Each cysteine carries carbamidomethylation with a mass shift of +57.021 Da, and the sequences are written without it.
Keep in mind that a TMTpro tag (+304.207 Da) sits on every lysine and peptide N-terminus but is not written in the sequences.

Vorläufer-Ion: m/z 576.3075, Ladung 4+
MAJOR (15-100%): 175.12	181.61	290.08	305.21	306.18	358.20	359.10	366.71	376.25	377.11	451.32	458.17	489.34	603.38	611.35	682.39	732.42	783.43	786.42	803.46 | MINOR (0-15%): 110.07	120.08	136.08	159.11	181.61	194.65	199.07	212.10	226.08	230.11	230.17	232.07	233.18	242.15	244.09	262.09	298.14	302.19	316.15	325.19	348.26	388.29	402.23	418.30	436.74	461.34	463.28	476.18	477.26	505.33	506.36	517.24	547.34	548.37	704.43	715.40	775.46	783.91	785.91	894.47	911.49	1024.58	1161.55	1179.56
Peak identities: 212.10 internal QT-18 | 226.08 internal NE-18 | 230.11 internal QT | 232.07 internal AC | 242.15 internal IQ | 244.09 internal NE | 262.09 internal CE-28 | 290.08 internal CE | 298.14 internal ESV-18 | 305.21 intact tag | 306.18 y2(2+) | 316.15 internal ESV | 348.26 a1 | 359.10 internal CES-18 | 376.25 b1 | 377.11 internal CES | 451.32 y1 | 461.34 a2 | 476.18 internal CESV | 489.34 b2 | 603.38 b3 | 611.35 y2 | 682.39 y3 | 704.43 a4 | 715.40 b4-17 | 732.42 b4 | 775.46 a5 | 783.43 y4 | 803.46 b5 | 894.47 y5-17 | 911.49 y5 | 1024.58 y6 | 1161.55 b8-18 | 1179.56 b8
Candidates, best first: {"ALNEACESVIQTACK": "99%"}
Mods: only the fixed ones
Molecular formula: C84[13C]14H166N22[15N]4O32S2
Precursor error: +2.4 ppm
Share of listed intensity explained: 74%
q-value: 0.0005
Protein: Golgi apparatus protein 1 (GLG1, Q92896)
Residues: 502-516
Organism: Homo sapiens
Precursor neutral mass: 2301.201 Da
Order taken from the database: C6-S8

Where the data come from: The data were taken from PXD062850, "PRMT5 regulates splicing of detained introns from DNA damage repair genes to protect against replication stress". The analysed material came from Homo sapiens. The protease used was trypsin. The fragmentation method was HCD, and the measurements were made on Orbitrap Eclipse.